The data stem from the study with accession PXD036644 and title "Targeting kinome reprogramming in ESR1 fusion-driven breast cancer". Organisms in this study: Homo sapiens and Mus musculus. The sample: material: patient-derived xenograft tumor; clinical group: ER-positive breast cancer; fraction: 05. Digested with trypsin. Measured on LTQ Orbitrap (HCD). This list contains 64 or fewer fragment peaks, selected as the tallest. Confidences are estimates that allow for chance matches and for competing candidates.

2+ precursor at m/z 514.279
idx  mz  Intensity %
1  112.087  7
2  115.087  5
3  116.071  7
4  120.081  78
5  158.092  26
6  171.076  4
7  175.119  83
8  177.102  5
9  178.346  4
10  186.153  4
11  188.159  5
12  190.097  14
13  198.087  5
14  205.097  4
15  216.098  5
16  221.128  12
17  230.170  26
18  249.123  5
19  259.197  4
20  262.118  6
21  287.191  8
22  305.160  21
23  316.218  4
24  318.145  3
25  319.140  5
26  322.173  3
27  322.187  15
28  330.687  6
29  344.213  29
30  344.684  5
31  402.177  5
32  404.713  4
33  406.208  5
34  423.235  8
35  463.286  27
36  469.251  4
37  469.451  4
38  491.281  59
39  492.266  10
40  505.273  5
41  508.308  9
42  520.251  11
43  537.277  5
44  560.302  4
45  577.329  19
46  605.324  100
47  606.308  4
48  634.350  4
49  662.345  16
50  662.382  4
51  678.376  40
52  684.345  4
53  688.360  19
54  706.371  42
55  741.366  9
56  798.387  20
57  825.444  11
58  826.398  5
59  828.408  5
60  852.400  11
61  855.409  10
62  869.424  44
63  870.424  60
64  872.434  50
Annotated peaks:
175.119  y1+ +R
322.187  y2+ +F
423.235  y3+ +T
537.277  y4+ +N
684.345  y5+ +F
741.366  y6+ +G
287.191  b1+ +(+229.16)-G
344.213  b2+ +G
491.281  b3+ +F
605.324  b4+ +N
706.371  b5+ +T
158.092  y1-NH3+
305.160  y2-NH3+
406.208  y3-NH3+
520.251  y4-NH3+
688.360  b5-H2O+
259.197  a1+
316.218  a2+
463.286  a3+
577.329  a4+
678.376  a5+
505.273  parent-H2O++
177.102  int. GF-CO
198.087  int. NT-H2O
205.097  int. GF
216.098  int. NT
221.128  int. TF-CO
249.123  int. TF
262.118  int. FN
319.140  int. GFN
112.087  imm. R-NH3
120.081  imm. F
230.170  intact tag
Candidate sequences:
- (+229.16)-GGFNTFR 0.99
Backbone bonds with an ion: 6 of 6
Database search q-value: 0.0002
Neutral mass: 1026.543 Da
Order not fixed by the main ion series: none